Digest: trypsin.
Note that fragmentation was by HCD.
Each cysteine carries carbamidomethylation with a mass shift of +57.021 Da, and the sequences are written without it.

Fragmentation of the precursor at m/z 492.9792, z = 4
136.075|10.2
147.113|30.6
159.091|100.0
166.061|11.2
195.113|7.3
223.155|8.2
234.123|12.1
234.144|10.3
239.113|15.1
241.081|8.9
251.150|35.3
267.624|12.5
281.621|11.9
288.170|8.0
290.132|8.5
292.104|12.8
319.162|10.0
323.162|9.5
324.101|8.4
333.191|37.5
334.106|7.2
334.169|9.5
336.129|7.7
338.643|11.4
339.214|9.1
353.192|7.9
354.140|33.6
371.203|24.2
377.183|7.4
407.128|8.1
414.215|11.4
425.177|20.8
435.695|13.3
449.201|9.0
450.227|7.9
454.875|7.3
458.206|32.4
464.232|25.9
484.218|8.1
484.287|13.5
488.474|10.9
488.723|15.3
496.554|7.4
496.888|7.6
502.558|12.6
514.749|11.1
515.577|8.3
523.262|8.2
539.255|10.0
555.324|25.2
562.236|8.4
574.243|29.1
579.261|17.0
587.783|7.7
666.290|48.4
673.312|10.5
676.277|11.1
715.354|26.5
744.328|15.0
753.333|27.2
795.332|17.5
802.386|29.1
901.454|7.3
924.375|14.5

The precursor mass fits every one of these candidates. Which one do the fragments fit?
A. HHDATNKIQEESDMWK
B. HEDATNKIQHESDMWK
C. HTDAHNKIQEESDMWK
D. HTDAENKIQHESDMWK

C fits best.

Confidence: near certain, 99%
Explained peaks: [(147.113, "y_1"), (159.091, "Imm-W"), (239.113, "b_2"), (281.621, "b_5^2"), (290.132, "y_4^2"), (333.191, "y_2"), (334.106, "internal SDM"), (336.129, "b_3-H2O"), (338.643, "b_6^2"), (354.140, "b_3"), (425.177, "b_4"), (450.227, "b_8-H2O^2"), (464.232, "y_3"), (484.287, "internal NKIQ"), (488.474, "prec-H2O^4"), (488.723, "prec-NH3^4"), (502.558, "b_13^3"), (514.749, "b_9-NH3^2"), (515.577, "y_12^3"), (523.262, "b_9^2"), (539.255, "y_13^3"), (562.236, "b_5"), (579.261, "y_4"), (587.783, "b_10^2"), (666.290, "y_5"), (676.277, "b_6"), (744.328, "b_13-H2O^2"), (753.333, "b_13^2"), (795.332, "y_6"), (924.375, "y_7")]